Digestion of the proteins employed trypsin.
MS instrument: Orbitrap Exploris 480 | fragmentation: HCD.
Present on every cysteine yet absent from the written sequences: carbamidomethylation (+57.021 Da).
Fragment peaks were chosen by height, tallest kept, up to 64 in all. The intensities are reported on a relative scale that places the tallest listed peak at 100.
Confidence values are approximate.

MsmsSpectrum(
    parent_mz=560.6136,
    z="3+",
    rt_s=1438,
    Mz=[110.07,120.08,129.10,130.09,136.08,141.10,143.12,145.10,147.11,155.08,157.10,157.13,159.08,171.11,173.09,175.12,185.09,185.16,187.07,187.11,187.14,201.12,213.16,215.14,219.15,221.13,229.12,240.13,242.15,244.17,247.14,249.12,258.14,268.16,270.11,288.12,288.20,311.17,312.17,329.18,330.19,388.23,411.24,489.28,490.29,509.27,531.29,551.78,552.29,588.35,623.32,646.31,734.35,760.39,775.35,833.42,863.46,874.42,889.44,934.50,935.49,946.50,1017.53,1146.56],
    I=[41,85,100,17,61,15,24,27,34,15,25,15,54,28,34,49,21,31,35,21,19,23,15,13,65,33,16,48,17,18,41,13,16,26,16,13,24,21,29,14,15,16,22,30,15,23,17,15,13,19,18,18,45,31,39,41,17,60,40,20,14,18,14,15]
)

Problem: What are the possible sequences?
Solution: DATFVEKEGDVTVNR
Match probability: 0.99
Close rivals: none found

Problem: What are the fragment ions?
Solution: 175.12 -> y1, 388.23 -> y3, 489.28 -> y4, 588.35 -> y5, 760.39 -> y7, 889.44 -> y8, 1017.53 -> y9, 509.27 -> y9(2+), 1146.56 -> y10, 623.32 -> y11(2+), 187.07 -> b2, 288.12 -> b3, 270.11 -> b3-H2O, 159.08 -> a2, 120.08 -> immonium F

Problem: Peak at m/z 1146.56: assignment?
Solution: The m/z 1146.56 peak is y10, meaning the last 10 residues (EKEGDVTVNR), charge 1+.

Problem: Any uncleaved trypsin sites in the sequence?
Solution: 1, after K7.

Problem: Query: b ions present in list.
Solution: b2 and b3.

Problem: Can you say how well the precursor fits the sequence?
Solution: m/z (calc) = 560.6127; error = +1.6 ppm.